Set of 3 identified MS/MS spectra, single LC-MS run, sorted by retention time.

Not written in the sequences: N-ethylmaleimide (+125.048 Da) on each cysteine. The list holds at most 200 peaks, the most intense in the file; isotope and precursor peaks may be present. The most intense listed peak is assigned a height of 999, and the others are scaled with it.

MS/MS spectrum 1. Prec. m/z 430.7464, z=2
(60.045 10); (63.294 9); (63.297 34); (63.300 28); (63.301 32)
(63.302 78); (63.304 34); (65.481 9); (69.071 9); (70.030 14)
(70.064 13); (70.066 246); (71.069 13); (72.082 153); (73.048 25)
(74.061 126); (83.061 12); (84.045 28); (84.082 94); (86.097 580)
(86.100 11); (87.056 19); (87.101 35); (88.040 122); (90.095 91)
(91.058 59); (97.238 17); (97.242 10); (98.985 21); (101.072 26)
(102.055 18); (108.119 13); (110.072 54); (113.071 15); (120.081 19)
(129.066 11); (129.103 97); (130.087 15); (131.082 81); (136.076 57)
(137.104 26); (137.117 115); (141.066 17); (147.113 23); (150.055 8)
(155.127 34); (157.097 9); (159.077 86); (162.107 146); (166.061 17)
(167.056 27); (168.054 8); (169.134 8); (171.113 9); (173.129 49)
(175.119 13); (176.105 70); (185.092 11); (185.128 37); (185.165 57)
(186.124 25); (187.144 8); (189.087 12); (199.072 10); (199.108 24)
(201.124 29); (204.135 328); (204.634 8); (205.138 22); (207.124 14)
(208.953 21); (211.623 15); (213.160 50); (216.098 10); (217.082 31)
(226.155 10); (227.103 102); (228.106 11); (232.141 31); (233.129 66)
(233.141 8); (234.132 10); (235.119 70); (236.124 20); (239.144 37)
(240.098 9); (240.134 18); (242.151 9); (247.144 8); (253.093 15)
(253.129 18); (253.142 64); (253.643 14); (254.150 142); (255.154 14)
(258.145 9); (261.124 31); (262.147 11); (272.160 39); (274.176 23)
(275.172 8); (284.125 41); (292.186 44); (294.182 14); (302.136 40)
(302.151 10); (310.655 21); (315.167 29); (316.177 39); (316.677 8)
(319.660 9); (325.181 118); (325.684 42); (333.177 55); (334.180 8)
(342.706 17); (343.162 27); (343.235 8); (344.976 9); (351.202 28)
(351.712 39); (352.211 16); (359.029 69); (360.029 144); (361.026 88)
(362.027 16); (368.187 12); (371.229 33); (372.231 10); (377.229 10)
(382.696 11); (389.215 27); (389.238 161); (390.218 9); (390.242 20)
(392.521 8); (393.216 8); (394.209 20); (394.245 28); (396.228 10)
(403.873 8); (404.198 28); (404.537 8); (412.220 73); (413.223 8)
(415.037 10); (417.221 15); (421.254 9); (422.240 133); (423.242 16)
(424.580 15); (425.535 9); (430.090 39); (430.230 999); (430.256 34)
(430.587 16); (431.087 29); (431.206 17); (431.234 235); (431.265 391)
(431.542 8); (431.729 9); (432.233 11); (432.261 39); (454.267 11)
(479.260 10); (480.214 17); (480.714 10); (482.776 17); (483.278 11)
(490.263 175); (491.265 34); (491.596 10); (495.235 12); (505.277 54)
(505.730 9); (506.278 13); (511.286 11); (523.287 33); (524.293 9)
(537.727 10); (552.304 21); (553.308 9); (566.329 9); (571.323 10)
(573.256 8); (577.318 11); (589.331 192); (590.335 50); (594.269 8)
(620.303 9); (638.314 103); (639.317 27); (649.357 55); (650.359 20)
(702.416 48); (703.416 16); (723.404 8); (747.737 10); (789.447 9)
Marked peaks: y1 at 147.113 | y2 at 275.172 | y3 at 389.215 | y4 at 490.263 | y5 at 589.331 | y6 at 702.416 | y6++ at 351.712 | y7 at 789.447 | b2 at 159.077 | b3 at 272.160 | b4 at 371.229 | y1-H2O at 129.103 | y1-NH3 at 130.087 | y2-NH3 at 258.145 | y5-H2O at 571.323 | y6-H2O++ at 342.706 | b2-H2O at 141.066 | b3-H2O at 254.150 | b5-H2O at 454.267 | a2 at 131.082 | a4 at 343.235 | internal-VTN at 315.167 | immonium S at 60.045 | immonium V at 72.082 | immonium T at 74.061 | immonium Q-NH3 at 84.045 | immonium K-NH3 at 84.082 | immonium L/I at 86.097 | immonium N at 87.056 | immonium Q at 101.072 | immonium L/I isotope at 87.101 | b3-H2O isotope at 255.154 | y6++ isotope at 352.211 | b4 isotope at 372.231 | y3 isotope at 390.218 | y4 isotope at 491.265 | y5 isotope at 590.335 | y6 isotope at 703.416
Assignment: ASIVTNQK (very likely)
Theoretical neutral mass: 859.4763 Da
Protein match: Ribosomal protein S6 kinase (S6k, P91656)
Order not fixed by the main ion series: none

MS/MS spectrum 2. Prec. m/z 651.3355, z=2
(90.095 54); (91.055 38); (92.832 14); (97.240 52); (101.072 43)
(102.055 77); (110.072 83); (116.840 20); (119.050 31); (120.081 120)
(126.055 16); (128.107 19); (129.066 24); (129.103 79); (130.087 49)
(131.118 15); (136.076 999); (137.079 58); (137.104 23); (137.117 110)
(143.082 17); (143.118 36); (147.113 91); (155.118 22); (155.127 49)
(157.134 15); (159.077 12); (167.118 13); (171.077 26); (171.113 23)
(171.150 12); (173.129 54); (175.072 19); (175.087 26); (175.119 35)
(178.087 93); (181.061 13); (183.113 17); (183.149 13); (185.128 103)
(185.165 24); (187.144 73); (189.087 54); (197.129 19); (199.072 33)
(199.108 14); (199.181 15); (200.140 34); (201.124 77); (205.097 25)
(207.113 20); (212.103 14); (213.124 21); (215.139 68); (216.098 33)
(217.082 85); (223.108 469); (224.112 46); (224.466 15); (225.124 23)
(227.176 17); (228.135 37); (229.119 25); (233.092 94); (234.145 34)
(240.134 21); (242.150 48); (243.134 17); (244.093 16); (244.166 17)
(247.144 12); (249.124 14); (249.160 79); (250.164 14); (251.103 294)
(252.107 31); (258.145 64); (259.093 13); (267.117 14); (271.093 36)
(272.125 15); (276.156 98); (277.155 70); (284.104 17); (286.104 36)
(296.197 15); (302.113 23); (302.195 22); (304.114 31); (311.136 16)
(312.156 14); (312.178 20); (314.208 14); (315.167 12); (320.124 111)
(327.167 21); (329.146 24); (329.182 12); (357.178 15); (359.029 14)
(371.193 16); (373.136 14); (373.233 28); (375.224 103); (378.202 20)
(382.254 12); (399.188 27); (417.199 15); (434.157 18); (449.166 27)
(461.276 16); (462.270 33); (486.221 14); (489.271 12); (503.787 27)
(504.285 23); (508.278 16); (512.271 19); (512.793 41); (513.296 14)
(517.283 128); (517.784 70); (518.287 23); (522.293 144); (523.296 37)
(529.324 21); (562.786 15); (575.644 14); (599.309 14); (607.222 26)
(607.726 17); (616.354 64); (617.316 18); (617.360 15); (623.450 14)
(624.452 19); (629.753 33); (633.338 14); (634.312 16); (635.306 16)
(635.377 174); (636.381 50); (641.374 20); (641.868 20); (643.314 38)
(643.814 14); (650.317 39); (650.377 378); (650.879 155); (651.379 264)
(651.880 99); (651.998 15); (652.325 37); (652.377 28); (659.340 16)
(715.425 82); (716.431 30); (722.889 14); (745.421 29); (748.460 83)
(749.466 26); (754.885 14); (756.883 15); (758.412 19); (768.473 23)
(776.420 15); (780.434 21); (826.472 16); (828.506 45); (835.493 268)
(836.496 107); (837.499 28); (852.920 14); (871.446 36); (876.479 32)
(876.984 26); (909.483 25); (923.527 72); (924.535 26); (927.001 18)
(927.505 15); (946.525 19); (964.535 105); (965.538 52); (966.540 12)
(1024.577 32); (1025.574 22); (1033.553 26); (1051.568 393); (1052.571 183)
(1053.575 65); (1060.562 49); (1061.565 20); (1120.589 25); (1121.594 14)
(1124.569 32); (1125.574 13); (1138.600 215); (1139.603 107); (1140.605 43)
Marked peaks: y1 at 147.113 | y2 at 276.156 | y3 at 375.224 | y4 at 522.293 | y5 at 635.377 | y6 at 748.460 | y7 at 835.493 | y8 at 964.535 | y9 at 1051.568 | y10 at 1138.600 | b2 at 251.103 | y1-H2O at 129.103 | y1-NH3 at 130.087 | y2-H2O at 258.145 | y4-H2O at 504.285 | y8-H2O at 946.525 | y9-H2O at 1033.553 | y9-H2O++ at 517.283 | y10-H2O at 1120.589 | b2-H2O at 233.092 | b3-H2O at 320.124 | b4-H2O at 449.166 | a2 at 223.108 | internal-SI-CO at 173.129 | internal-SS at 175.072 | internal-SI-H2O at 183.113 | internal-SE-CO at 189.087 | internal-SE-H2O at 199.072 | internal-IL-CO at 199.181 | internal-SI at 201.124 | internal-SE at 217.082 | internal-IL at 227.176 | internal-VE at 229.119 | internal-FV at 247.144 | internal-SSE-H2O at 286.104 | internal-SIL-H2O at 296.197 | internal-SSE at 304.114 | internal-SIL at 314.208 | internal-SESI at 417.199 | internal-SILF at 461.276 | internal-LFVE at 489.271 | immonium E at 102.055 | immonium F at 120.081 | immonium Y at 136.076 | immonium Y isotope at 137.079 | a2 isotope at 224.112 | b2 isotope at 252.107 | y9-H2O++ isotope at 517.784 | y9-H2O++ 2nd isotope at 518.287 | y4 isotope at 523.296 | y5 isotope at 636.381 | y6 isotope at 749.466 | y7 isotope at 836.496 | y7 2nd isotope at 837.499 | y8 isotope at 965.538 | y8 2nd isotope at 966.540 | y9 isotope at 1052.571 | y9 2nd isotope at 1053.575 | y10-H2O isotope at 1121.594 | y10 isotope at 1139.603 | y10 2nd isotope at 1140.605
Assignment: YSSESILFVEK (near certain)
Theoretical neutral mass: 1300.6551 Da
Order not fixed by the main ion series: none

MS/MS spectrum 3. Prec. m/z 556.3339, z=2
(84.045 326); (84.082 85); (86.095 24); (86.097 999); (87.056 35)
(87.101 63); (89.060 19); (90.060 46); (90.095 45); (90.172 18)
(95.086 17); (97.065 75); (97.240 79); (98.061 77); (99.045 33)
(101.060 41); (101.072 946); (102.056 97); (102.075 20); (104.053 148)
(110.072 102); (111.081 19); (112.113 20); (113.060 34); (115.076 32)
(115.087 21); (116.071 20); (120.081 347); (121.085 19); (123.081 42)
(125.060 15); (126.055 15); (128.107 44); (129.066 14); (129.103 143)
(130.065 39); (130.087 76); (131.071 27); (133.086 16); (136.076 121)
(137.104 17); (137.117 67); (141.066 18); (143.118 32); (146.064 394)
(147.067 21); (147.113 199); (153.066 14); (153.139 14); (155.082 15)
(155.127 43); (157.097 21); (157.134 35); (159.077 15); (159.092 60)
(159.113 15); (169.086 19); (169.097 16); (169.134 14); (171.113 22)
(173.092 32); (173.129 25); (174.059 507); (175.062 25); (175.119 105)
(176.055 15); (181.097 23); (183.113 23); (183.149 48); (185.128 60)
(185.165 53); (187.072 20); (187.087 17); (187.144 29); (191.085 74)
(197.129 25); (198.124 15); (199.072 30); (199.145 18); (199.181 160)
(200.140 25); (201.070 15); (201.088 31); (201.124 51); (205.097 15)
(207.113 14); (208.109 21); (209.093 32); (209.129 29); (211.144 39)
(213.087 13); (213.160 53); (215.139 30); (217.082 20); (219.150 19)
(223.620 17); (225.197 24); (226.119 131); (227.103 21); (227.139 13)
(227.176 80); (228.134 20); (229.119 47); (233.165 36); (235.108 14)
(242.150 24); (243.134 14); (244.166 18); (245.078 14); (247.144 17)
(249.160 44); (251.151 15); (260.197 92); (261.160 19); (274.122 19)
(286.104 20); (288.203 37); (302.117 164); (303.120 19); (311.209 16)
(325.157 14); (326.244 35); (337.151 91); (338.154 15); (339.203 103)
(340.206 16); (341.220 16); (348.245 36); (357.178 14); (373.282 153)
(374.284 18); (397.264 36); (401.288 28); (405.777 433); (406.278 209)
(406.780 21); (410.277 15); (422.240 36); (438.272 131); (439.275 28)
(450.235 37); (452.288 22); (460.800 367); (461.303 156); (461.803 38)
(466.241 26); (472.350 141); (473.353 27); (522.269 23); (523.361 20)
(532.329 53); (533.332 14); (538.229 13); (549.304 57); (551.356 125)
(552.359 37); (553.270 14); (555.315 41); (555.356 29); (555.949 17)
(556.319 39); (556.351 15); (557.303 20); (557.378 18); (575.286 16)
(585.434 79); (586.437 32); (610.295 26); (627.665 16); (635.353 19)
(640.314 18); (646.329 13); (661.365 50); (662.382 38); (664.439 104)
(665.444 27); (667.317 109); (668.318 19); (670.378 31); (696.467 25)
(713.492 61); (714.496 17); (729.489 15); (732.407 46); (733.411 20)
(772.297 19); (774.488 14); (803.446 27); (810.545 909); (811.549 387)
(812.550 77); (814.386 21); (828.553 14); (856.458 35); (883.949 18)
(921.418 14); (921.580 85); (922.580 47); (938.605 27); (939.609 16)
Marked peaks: y1 at 147.113 | y2 at 260.197 | y3 at 373.282 | y4 at 472.350 | y5 at 585.434 | y6 at 713.492 | y7 at 810.545 | y7++ at 405.777 | y8 at 938.605 | b1 at 174.059 | b2 at 302.117 | b5 at 640.314 | y1-H2O at 129.103 | y1-NH3 at 130.087 | y6-NH3 at 696.467 | y7-NH3++ at 397.264 | y8-NH3 at 921.580 | a1 at 146.064 | a2 at 274.122 | internal-IV-CO at 185.165 | internal-QP-CO at 198.124 | internal-LL-CO at 199.181 | internal-IV at 213.160 | internal-QP at 226.119 | internal-LL at 227.176 | internal-QI at 242.150 | internal-IVL at 326.244 | internal-PQI at 339.203 | internal-QIV at 341.220 | internal-PQIV at 438.272 | internal-PQIVL at 551.356 | internal-PQIVLL at 664.439 | immonium Q-NH3 at 84.045 | immonium K-NH3 at 84.082 | immonium L/I at 86.097 | immonium Q at 101.072 | immonium M at 104.053 | immonium L/I isotope at 87.101 | immonium Q isotope at 102.075 | a1 isotope at 147.067 | b1 isotope at 175.062 | b2 isotope at 303.120 | internal-PQI isotope at 340.206 | y3 isotope at 374.284 | y7++ isotope at 406.278 | y7++ 2nd isotope at 406.780 | internal-PQIV isotope at 439.275 | y4 isotope at 473.353 | internal-PQIVL isotope at 552.359 | y5 isotope at 586.437 | internal-PQIVLL isotope at 665.444 | y6 isotope at 714.496 | y7 isotope at 811.549 | y7 2nd isotope at 812.550 | y8-NH3 isotope at 922.580 | y8 isotope at 939.609
Assignment: (ac)-MQPQIVLLK (near certain)
Theoretical neutral mass: 1110.6471 Da
Protein match: T-complex protein 1 subunit eta (CCT7, Q9VHL2)
Order not fixed by the main ion series: none

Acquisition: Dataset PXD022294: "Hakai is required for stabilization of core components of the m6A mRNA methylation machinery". The sample is from Drosophila melanogaster. Conditions of this sample: strain: S2R+; material: cells; silac mix: Hakai knockdown (heavy) vs lacZ control knockdown (light), forward. Proteins were proteolysed with trypsin. MS/MS on Q Exactive Plus, fragmentation by HCD.